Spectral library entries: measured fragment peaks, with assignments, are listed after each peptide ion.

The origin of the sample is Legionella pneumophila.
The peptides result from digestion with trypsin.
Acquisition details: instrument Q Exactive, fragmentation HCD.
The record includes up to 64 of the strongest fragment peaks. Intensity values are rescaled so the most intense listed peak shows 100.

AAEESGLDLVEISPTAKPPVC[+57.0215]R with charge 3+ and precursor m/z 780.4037
- 102.055;27 [immonium E]
- 115.087;55 [a2]
- 120.081;15
- 129.102;26
- 136.076;21
- 138.055;9
- 143.081;85 [b2]
- 147.113;7
- 173.092;9 [internal TA]
- 201.087;19 [internal AE]
- 201.123;22 [internal IS]
- 205.097;16
- 213.074;11
- 213.085;8
- 215.139;10
- 219.134;9
- 229.118;19 [internal LD]
- 231.097;10 [internal EE-CO]
- 241.082;14 [internal EE-H2O]
- 259.092;29 [internal EE]
- 272.124;31 [b3]
- 277.085;13
- 279.170;9
- 286.139;10 [internal GLD]
- 302.360;11
- 314.207;8
- 320.160;9
- 328.114;10
- 330.130;10 [internal AEE]
- 342.202;9 [internal LDL]
- 373.171;16 [a4]
- 398.240;11 [internal PTAK]
- 401.166;12 [b4]
- 440.148;17
- 485.272;8
- 513.282;18 [y9 2+]
- 531.271;8 [y4]
- 556.798;25 [y10 2+]
- 613.340;15 [y11 2+]
- 628.323;100 [y5]
- 677.861;32 [y12 2+]
- 714.367;9
- 727.396;34 [y13 2+]
- 756.419;15 [y6]
- 776.409;10
- 783.937;23 [y14 2+]
- 827.453;11 [y7]
- 832.948;8
- 841.451;38 [y15 2+]
- 876.469;13
- 897.993;15 [y16 2+]
- 926.503;27 [y17 2+]
- 970.019;48 [y18 2+]
- 971.478;17
- 972.483;24
- 1025.557;52 [y9]
- 1034.540;19 [y19 2+]
- 1099.061;11 [y20 2+]
- 1112.588;51 [y10]
- 1119.548;8
- 1120.553;9
- 1142.567;11
- 1225.672;16 [y11]
- 1354.715;20 [y12]
How sure: very strong

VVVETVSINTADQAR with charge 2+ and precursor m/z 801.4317
- 133.043;5
- 138.055;16
- 169.134;26
- 171.077;4
- 171.149;37 [a2]
- 173.129;8 [internal TV-CO]
- 175.119;11 [y1]
- 197.129;18
- 199.144;65 [b2]
- 201.124;11 [internal TV]
- 212.280;4
- 212.287;14
- 212.293;4
- 213.087;4
- 229.119;18 [internal VE]
- 234.091;4
- 246.157;4 [y2]
- 253.191;6
- 282.181;6
- 298.213;19 [b3]
- 302.363;12
- 312.156;17 [internal VET-H2O]
- 316.151;5
- 328.187;6 [internal VVE]
- 330.166;14 [internal VET]
- 357.159;20
- 367.198;10
- 374.215;18 [y3]
- 376.172;9
- 381.250;10
- 383.229;5
- 399.261;5 [a4]
- 411.224;19
- 427.256;10 [b4]
- 429.235;9 [internal VVET]
- 458.207;11
- 480.319;7
- 489.242;7 [y4]
- 510.293;24 [b5-H2O]
- 528.304;10 [b5]
- 560.280;7 [y5]
- 572.287;5
- 575.262;33
- 577.259;4
- 609.361;10 [b6-H2O]
- 661.328;10 [y6]
- 674.333;5
- 692.398;4
- 758.344;6 [y7-NH3]
- 775.372;56 [y7]
- 875.450;4
- 888.455;25 [y8]
- 958.461;5 [y9-NH3]
- 975.487;100 [y9]
- 1046.516;4
- 1074.556;32 [y10]
- 1142.564;27
- 1143.567;55
- 1175.604;34 [y11]
- 1244.614;12
- 1286.637;4 [y12-H2O]
- 1304.646;23 [y12]
- 1403.717;13 [y13]
- 1404.635;9
How sure: very strong

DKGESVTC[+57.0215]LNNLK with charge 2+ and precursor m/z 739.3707
- 129.102;100 [y1-H2O]
- 130.086;8 [y1-NH3]
- 147.113;20 [y1]
- 184.108;7
- 198.124;6
- 199.180;6
- 209.092;19
- 212.525;11
- 214.119;7
- 226.119;53 [b2-H2O]
- 227.103;6 [b2-NH3]
- 228.134;11 [internal LN]
- 240.134;8
- 244.129;25 [b2]
- 260.197;17 [y2]
- 283.140;7 [b3-H2O]
- 287.098;10
- 301.150;11 [b3]
- 302.366;8
- 343.161;8
- 355.161;5
- 374.239;10 [y3]
- 402.198;7 [a4]
- 403.234;5
- 412.182;6 [b4-H2O]
- 412.219;4
- 421.244;4
- 430.193;24 [b4]
- 471.257;6 [y4-NH3]
- 488.283;18 [y4]
- 490.302;6
- 517.225;7 [b5]
- 520.313;8
- 588.301;4 [a6]
- 598.284;6 [b6-H2O]
- 601.367;10 [y5]
- 609.775;4 [b11 2+]
- 616.294;17 [b6]
- 626.310;4
- 655.382;17
- 667.381;5
- 681.856;18 [y12 2+]
- 685.392;27
- 686.847;4
- 717.342;5 [b7]
- 721.362;12
- 730.363;12 [p-H2O 2+]
- 730.860;14 [p-NH3 2+]
- 757.409;8
- 761.397;20 [y6]
- 794.396;5
- 862.445;57 [y7]
- 877.371;5 [b8]
- 943.472;4
- 961.514;20 [y8]
- 990.462;11 [b9]
- 1048.546;47 [y9]
- 1089.531;4
- 1104.499;6 [b10]
- 1177.588;14 [y10]
- 1216.598;5 [y11-H2O]
- 1217.585;7 [y11-NH3]
- 1218.567;7
- 1234.610;70 [y11]
How sure: very strong

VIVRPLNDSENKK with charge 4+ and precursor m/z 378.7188
- 101.071;5
- 102.055;11 [immonium E]
- 110.072;18
- 129.102;63 [y1-H2O]
- 130.086;20 [y1-NH3]
- 147.113;30 [y1]
- 157.134;5
- 175.119;6
- 183.149;7 [internal PL-CO]
- 185.165;100 [a2]
- 189.087;6 [internal SE-CO]
- 195.129;6 [y3 2+]
- 209.092;5
- 211.144;3 [internal PL]
- 212.605;22
- 212.611;18
- 212.616;6
- 212.624;3
- 213.160;21 [b2]
- 217.082;5 [internal SE]
- 218.150;7
- 219.663;21
- 226.119;13
- 239.150;38
- 243.145;9 [internal NK]
- 256.177;22 [internal VR]
- 266.166;5
- 275.208;9 [y2]
- 276.205;8
- 288.203;4
- 290.682;5
- 302.362;27
- 302.637;6
- 303.166;19 [y5 2+]
- 331.234;5
- 369.261;9 [internal IVR]
- 372.224;6 [y3-NH3]
- 374.203;8
- 389.250;19 [y3]
- 433.905;9 [y11 3+]
- 438.319;11
- 440.214;9 [internal PLND]
- 466.313;26 [internal IVRP]
- 481.288;3 [internal RPLN]
- 500.283;8 [y4-H2O]
- 518.293;19 [y4]
- 522.770;5 [y9 2+]
- 531.312;10
- 579.396;10
- 580.357;16
- 586.306;5
- 592.307;7 [y10-NH3 2+]
- 596.315;8
- 600.821;12 [y10 2+]
- 605.325;29 [y5]
- 641.350;3 [y11-H2O 2+]
- 641.842;12 [y11-NH3 2+]
- 650.354;23 [y11 2+]
- 693.441;5
- 695.383;26
- 702.341;5 [y6-H2O]
- 720.353;21 [y6]
- 808.466;9
- 834.394;7 [y7]
How sure: very strong